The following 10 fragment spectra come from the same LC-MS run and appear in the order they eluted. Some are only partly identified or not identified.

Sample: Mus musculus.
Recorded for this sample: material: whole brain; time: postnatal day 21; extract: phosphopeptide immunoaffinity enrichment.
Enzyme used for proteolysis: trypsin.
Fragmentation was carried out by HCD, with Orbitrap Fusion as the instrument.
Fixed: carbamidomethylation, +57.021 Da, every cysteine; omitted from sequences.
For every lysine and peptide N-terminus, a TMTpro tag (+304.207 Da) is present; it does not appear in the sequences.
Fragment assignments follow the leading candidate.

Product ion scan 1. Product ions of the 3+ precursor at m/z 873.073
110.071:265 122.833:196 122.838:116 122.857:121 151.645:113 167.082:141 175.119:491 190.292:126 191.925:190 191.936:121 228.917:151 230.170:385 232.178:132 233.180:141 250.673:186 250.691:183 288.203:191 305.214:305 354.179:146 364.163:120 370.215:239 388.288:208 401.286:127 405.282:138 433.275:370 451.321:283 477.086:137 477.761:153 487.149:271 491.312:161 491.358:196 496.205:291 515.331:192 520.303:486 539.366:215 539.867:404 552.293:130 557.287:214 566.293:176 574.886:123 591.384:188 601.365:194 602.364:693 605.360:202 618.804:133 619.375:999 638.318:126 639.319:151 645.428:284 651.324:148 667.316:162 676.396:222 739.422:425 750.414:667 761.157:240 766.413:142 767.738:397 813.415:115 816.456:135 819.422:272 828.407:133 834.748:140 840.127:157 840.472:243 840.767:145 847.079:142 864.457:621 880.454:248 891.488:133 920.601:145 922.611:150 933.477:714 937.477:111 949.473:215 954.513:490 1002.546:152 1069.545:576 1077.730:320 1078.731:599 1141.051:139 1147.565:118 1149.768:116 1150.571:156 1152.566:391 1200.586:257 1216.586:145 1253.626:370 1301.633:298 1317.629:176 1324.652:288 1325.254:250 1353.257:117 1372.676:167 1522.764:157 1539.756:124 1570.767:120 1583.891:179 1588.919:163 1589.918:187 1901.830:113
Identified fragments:
y1 175.12
y2 288.20
y3 401.29
y4 515.33
y5 602.36
y6 739.42
y6++ 370.22
y7 840.47
y8 954.51
y8++ 477.76
y9 1069.55
y10 1216.59
b1 433.28
b2 520.30
b3 619.38
b4 750.41
b5 864.46
y8-NH3 937.48
b3-H2O 601.37
b6-H2O 933.48
a1 405.28
a3 591.38
imm(H) 110.07
intact tag 305.21
Candidates, best first:
#1 QSVMNSPTAT(ph)M(ox)N(deam)NTHSNILR | medium
#2 QSVMNS(ph)PTATM(ox)NNTHSNILR with an M+1 precursor | very low

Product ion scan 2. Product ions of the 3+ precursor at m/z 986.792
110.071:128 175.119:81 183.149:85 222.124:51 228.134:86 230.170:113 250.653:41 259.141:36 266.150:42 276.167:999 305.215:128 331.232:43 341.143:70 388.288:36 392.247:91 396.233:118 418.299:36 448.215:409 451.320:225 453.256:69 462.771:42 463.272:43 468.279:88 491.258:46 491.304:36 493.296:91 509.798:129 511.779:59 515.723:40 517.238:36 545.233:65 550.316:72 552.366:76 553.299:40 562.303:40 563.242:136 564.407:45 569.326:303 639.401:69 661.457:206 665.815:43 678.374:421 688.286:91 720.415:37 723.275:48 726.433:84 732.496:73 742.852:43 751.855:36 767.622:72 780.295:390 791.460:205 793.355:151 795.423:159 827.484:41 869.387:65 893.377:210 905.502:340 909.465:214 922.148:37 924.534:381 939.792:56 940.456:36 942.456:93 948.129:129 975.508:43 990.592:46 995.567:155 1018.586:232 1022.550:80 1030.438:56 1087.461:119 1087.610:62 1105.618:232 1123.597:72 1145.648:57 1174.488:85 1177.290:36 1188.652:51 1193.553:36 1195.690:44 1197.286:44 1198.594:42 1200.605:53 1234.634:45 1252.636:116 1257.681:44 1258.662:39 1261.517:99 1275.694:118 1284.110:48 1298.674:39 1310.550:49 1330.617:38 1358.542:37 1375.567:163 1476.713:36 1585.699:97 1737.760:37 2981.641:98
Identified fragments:
y1 175.12
y2 276.17
y4 448.22
y5 563.24
y6 723.28
y7 780.30
y8 893.38
y9 1030.44
y9++ 515.72
y10 1087.46
y11 1174.49
y12 1261.52
y13 1375.57
y13++ 688.29
y15 1585.70
y15++ 793.36
b1 392.25
b2 493.30
b3 550.32
b4 678.37
b5 791.46
b6 905.50
b7 1018.59
b8 1105.62
y2-NH3 259.14
y5-H2O 545.23
y13-NH3 1358.54
b8-H2O 1087.61
b9-H3PO4 1188.65
b10-H3PO4 1275.69
a7 990.59
int(LN) 228.13
imm(H) 110.07
intact tag 305.22
Candidates, best first:
#1 STGQLNLST(ph)SPINSSGHLGCN(deam)GDTR | fairly high
Modifications: phosphorylation on T9 and deamidation on N21; Formula: C110[13C]7H194N35[15N]2O48PS

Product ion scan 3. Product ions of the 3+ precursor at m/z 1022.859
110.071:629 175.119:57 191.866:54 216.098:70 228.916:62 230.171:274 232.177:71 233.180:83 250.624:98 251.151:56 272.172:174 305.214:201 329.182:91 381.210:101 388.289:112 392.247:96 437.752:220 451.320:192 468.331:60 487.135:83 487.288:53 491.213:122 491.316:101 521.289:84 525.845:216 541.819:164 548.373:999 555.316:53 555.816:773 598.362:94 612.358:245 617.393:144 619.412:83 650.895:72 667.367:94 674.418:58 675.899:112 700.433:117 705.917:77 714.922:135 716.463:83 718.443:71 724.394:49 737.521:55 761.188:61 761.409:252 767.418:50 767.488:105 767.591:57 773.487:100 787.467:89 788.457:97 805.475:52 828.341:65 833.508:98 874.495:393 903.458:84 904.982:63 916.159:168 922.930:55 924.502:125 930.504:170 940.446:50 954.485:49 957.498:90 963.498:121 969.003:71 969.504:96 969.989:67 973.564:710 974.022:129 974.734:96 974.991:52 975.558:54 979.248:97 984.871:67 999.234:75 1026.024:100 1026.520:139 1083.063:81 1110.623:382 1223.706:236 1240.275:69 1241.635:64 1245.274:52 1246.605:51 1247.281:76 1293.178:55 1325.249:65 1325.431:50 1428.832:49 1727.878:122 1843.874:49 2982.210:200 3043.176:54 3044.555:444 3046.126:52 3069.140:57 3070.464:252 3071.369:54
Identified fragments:
y1 451.32
y2 548.37
y5 903.46
y13 1843.87
b5 761.41
b6 874.50
b7 973.56
b8 1110.62
b8++ 555.82
b9 1223.71
b9++ 612.36
b15++ 969.00
b16++ 1026.02
y3-H3PO4 617.39
y4-H3PO4 718.44
y5-H3PO4 805.48
int(SQ) 216.10
int(HI) 251.15
int(SQL) 329.18
imm(H) 110.07
intact tag 305.21
b15++ M+1 969.50
b16++ M+1 1026.52
Candidates, best first:
#1 PGSSQLVHIPEETQENISTS(ph)PK | high
Modifications: phosphorylation on S20; Formula: C117[13C]14H215N30[15N]4O47P

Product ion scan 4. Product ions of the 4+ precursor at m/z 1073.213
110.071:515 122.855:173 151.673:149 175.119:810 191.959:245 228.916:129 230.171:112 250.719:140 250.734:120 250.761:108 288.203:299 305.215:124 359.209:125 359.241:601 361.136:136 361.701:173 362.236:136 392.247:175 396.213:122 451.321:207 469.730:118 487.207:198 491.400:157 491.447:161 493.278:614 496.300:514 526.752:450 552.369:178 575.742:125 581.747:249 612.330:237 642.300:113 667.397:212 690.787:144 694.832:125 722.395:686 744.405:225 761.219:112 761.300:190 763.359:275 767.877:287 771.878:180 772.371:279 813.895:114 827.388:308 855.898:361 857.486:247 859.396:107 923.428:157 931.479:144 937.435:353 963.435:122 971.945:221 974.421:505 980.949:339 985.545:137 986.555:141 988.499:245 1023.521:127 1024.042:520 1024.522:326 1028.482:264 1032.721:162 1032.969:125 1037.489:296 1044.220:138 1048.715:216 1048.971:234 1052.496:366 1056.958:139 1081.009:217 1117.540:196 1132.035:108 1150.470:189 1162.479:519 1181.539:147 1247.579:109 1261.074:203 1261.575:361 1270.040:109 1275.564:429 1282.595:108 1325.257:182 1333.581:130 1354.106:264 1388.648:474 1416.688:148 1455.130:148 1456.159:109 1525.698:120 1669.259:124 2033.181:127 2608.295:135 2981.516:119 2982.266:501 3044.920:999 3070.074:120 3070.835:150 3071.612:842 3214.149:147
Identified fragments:
y1 175.12
y2 288.20
y3 359.24
y4 496.30
y6 722.40
y6++ 361.70
y10 1150.47
y10++ 575.74
y12++ 690.79
b1 392.25
b3 612.33
b5 859.40
b6 974.42
b8 1162.48
b9 1275.56
b10 1388.65
b11 1525.70
b11++ 763.36
b12++ 827.39
b13++ 855.90
b14++ 937.44
b15++ 980.95
b16++ 1037.49
b17++ 1081.01
b21++ 1261.07
b23++ 1354.11
b25++ 1455.13
y7-H3PO4++ 396.21
y8-H3PO4++ 469.73
y10-H3PO4 1052.50
y10-H3PO4++ 526.75
y11-H3PO4 1181.54
y12-H3PO4 1282.60
y26-H3PO4++ 1333.58
b15-H2O++ 971.95
b16-H2O++ 1028.48
a9 1247.58
precursor-CH4SO++++ 1056.96
int(TGSD) 361.14
imm(H) 110.07
intact tag 305.22
b21++ M+1 1261.58
Candidates, best first:
#1 SGYCSDMGILHQGYSLSTGSDADSDTEGGM(ox)S(ph)PEHAIR with an M+1 precursor | high
Modifications: oxidation on M30 and phosphorylation on S31; Formula: C166[13C]7H268N47[15N]2O70PS3; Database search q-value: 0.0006

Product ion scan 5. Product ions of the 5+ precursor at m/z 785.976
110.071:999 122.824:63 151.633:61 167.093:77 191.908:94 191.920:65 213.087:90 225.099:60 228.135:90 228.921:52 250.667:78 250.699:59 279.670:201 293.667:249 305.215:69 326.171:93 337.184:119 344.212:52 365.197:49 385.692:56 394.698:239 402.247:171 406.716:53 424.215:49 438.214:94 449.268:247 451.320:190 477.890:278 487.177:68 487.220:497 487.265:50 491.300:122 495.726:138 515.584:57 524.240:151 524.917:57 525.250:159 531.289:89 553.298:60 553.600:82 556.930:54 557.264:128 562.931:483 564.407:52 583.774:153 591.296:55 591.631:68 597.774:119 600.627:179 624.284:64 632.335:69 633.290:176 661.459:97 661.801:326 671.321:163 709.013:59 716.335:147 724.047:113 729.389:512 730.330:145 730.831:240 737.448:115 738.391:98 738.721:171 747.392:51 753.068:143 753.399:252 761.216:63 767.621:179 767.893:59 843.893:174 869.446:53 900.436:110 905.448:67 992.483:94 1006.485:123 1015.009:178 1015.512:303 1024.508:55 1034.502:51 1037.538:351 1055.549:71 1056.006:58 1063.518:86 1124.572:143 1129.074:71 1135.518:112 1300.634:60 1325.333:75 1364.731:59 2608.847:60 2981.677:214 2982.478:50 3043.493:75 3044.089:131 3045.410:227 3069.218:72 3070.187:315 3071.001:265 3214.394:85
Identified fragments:
y4 402.25
y5 531.29
y6 632.34
y7 729.39
y7++ 365.20
y11 1135.52
b2 449.27
b3++ 293.67
b4++ 337.18
b5++ 394.70
b6++ 438.21
b7++ 495.73
b8++ 524.24
b9++ 597.77
b10++ 633.29
b11++ 661.80
b12++ 730.33
b12+++ 487.22
b13+++ 524.92
b14++ 843.89
b14+++ 562.93
b15++ 900.44
b15+++ 600.63
b17++ 1006.49
b17+++ 671.32
b18+++ 709.01
y8-H3PO4++ 406.72
y9-H3PO4 869.45
y11-H3PO4 1037.54
y12-H3PO4 1124.57
y20-H3PO4++ 1015.01
b5-H2O++ 385.69
b10-H2O++ 624.28
int(PD) 213.09
int(HS) 225.10
int(IN) 228.14
int(LPD) 326.17
int(PDLVQ) 553.30
imm(H) 110.07
intact tag 305.22
b12++ M+1 730.83
y20-H3PO4++ M+1 1015.51
Candidates, best first:
#1 SGHSDSN(deam)GFAGHINLPDLVQQSHSPAGT(ph)PTEGLGR | fairly high
Modifications: deamidation on N7 and phosphorylation on T28; Formula: C157[13C]7H255N48[15N]2O60P

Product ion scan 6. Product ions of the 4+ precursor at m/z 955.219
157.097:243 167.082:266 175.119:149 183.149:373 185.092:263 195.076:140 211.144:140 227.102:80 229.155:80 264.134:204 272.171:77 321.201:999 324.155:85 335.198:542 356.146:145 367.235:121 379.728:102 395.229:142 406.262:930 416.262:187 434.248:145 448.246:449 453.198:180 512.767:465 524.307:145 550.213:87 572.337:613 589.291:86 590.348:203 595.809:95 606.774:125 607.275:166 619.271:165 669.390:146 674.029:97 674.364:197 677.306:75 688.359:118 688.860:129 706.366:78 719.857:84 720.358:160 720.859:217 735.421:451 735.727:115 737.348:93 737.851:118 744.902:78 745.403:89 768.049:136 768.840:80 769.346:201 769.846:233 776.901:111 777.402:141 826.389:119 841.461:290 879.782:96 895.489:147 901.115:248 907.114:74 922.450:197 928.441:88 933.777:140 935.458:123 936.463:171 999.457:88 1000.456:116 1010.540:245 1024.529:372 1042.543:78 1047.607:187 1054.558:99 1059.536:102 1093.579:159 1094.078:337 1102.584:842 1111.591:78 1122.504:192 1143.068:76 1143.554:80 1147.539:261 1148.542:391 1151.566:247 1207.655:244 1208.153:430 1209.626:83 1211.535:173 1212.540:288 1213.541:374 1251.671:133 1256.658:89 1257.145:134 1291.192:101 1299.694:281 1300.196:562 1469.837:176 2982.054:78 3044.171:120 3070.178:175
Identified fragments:
y1 175.12
y2 272.17
y10 1047.61
y10++ 524.31
y14 1469.84
y14++ 735.42
b1 406.26
b7 1122.50
y20-NH3++ 1010.54
y22-NH3++ 1102.58
y24-NH3++ 1207.66
b3-H3PO4 572.34
b4-H3PO4 669.39
b6-H3PO4 895.49
b7-H3PO4 1024.53
int(PPE) 324.16
int(PEE) 356.15
int(PLPS) 395.23
int(PPEE) 453.20
y24-NH3++ M+1 1208.15
Candidates, best first:
#1 TPS(ph)PPEEPS(ph)PLPSPTASPNHTLAPASPAPVRPR with an M+1 precursor | very low
#2 TPS(ph)PPEEPSPLPS(ph)PTASPNHTLAPASPAPVRPR with an M+1 precursor | very low
#3 TPS(ph)PPEEPSPLPSPTAS(ph)PNHTLAPASPAPVRPR with an M+1 precursor | very low
The peaks do not settle the modification site.

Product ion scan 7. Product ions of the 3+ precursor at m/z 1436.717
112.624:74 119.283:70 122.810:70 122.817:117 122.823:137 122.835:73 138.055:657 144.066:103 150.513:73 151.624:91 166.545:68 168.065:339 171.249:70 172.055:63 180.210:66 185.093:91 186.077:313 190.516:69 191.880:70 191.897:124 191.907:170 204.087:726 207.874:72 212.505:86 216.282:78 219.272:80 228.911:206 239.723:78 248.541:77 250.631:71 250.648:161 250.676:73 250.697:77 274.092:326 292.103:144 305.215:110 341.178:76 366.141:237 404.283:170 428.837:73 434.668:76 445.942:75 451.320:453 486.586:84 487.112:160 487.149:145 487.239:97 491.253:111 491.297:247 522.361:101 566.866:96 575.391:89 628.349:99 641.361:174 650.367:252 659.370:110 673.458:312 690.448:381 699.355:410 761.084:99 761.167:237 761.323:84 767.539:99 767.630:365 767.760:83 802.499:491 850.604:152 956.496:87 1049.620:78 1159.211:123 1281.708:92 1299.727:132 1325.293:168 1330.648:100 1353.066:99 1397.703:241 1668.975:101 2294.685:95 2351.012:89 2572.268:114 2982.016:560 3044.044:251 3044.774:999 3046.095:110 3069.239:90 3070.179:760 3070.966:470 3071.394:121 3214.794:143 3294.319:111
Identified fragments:
y1 451.32
y2 522.36
y4 690.45
y11 1397.70
y11++ 699.36
b1 404.28
b4 673.46
b5 802.50
y11-H3PO4 1299.73
y11-H3PO4++ 650.37
intact tag 305.22
Candidates, best first:
#1 VGIVEPSSATSGDSDDAAPSSSSILSSTPPSASTS(ph)PAAK with an M+1 precursor | low
#2 VGIVEPSSATSGDSDDAAPSSSSILSSTPPSAST(ph)SPAAK with an M+1 precursor | very low
#3 VGIVEPSSATSGDSDDAAPSSSSILSSTPPSAS(ph)TSPAAK with an M+1 precursor | very low
The peaks do not settle the modification site.

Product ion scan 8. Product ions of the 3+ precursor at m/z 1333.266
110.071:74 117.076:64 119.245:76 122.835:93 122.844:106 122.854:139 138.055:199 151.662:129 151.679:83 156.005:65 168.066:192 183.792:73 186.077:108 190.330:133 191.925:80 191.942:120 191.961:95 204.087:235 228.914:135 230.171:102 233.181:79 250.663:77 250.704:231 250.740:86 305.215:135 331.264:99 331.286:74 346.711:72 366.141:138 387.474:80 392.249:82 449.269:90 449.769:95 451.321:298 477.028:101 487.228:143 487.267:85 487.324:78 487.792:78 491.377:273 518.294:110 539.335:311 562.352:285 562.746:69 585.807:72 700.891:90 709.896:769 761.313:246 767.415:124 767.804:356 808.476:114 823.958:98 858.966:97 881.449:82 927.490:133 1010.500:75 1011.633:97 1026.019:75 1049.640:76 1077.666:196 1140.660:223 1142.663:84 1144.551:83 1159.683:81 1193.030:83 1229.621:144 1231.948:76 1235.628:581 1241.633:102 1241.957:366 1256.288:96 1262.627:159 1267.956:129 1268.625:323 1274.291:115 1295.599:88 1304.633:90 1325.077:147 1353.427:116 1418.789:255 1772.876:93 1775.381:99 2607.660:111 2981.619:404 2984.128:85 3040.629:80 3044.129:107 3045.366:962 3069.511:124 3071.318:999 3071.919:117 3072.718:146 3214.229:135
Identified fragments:
y1 451.32
y4 808.48
y6 1077.67
y6++ 539.34
y9 1418.79
y9++ 709.90
y10++ 767.42
y11++ 823.96
b1 392.25
b2 449.27
y9-H2O++ 700.89
y12-NH3++ 858.97
y13-NH3++ 927.49
b3-H3PO4 518.29
b4-H3PO4 761.31
imm(H) 110.07
intact tag 305.22
Candidates, best first:
#1 SGS(ph)Y(ph)LNS(ph)SINSAWSEHSLDPEDIRDELK | very low
#2 SGS(ph)Y(ph)LNSS(ph)INSAWSEHSLDPEDIRDELK | very low
#3 SGS(ph)Y(ph)LNSSINSAWS(ph)EHSLDPEDIRDELK | very low
#4 SGS(ph)Y(ph)LNSSINS(ph)AWSEHSLDPEDIRDELK | very low
The peaks do not settle the modification site.

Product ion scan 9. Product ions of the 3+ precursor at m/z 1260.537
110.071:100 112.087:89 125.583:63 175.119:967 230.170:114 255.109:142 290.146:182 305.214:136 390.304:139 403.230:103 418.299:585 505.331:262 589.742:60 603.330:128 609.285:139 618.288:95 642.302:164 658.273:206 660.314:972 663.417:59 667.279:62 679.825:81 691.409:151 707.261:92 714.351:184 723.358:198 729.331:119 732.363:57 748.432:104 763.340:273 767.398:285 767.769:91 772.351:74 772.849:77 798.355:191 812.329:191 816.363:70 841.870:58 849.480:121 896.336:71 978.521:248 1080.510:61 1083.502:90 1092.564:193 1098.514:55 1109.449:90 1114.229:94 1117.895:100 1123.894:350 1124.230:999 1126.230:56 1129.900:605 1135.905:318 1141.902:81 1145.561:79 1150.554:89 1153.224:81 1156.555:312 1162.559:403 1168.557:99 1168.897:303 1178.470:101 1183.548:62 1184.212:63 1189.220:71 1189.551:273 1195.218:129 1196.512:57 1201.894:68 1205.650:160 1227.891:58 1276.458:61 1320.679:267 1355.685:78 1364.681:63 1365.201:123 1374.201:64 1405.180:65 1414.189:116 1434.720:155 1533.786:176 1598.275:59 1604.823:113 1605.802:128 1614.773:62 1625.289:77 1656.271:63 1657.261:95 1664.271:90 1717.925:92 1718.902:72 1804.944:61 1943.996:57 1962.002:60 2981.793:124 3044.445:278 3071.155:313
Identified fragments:
y1 175.12
y2 290.15
y3 403.23
y5 660.31
b1 418.30
b2 505.33
b3 691.41
b4 748.43
b5 849.48
b6 978.52
b7 1092.56
b8 1205.65
b9 1320.68
b10 1434.72
b11 1533.79
b12 1604.82
b14 1804.94
y5-H2O 642.30
y6-H3PO4 729.33
y7-H3PO4 896.34
y9-H3PO4 1109.45
y10-H3PO4 1276.46
y11-H3PO4++ 707.26
y13-H3PO4++ 812.33
y26-H2O 3071.16
a1 390.30
a3 663.42
imm(H) 110.07
imm(R-NH3) 112.09
intact tag 305.21
Candidates, best first:
#1 LSWGTENLDNVALSSS(ph)PIHS(ph)GRS(ph)S(ph)PCLDR | medium
#2 LSWGTENLDNVALSS(ph)SPIHS(ph)GRS(ph)S(ph)PCLDR | very low
The peaks do not settle the modification site.

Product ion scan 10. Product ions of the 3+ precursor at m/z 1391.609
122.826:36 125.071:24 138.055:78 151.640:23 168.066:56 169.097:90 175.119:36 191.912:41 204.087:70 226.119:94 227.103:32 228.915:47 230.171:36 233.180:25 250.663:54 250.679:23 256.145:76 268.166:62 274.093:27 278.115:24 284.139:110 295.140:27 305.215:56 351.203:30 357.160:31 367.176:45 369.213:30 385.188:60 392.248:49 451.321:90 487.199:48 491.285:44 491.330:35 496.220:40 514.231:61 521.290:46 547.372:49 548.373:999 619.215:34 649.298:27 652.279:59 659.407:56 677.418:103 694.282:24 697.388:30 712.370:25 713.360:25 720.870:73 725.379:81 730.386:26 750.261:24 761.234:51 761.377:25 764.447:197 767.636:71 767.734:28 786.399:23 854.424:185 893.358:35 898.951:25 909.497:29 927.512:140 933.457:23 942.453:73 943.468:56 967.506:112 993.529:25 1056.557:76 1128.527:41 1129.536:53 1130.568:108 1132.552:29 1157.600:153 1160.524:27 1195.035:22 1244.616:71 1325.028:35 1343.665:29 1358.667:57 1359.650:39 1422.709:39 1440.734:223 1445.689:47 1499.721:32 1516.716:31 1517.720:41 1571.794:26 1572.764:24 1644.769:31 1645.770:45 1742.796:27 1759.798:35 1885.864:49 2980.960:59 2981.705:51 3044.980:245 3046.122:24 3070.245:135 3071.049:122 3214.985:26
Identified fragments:
y1 451.32
y2 548.37
y3 677.42
y4 764.45
y5 927.51
y6 1056.56
y7 1157.60
y8 1343.67
y9 1440.73
y9++ 720.87
y10 1571.79
y10++ 786.40
y12++ 898.95
b1 392.25
b2 521.29
b4 725.38
b5 854.42
b6 967.51
b7 1130.57
b8 1244.62
b9 1358.67
b10 1445.69
b11 1516.72
b12 1644.77
b13 1759.80
y3-H2O 659.41
y5-H2O 909.50
y9-H2O 1422.71
y13-H3PO4++ 933.46
b13-NH3 1742.80
b15-H3PO4 1885.86
a4 697.39
int(PQ) 226.12
int(PE) 227.10
int(PW-CO) 256.15
int(YN) 278.12
int(PW) 284.14
int(PQM) 357.16
int(PWT-H2O) 367.18
int(PWT) 385.19
int(PWTE) 514.23
int(PES(ph)PQ) 619.22
intact tag 305.22
b11 M+1 1517.72
b12 M+1 1645.77
Candidates, best first:
#1 SEGFELYNNSAQN(deam)GS(ph)PES(ph)PQMPWTEYSEPK | medium
#2 SEGFELYNNSAQ(deam)NGS(ph)PES(ph)PQMPWTEYSEPK | very low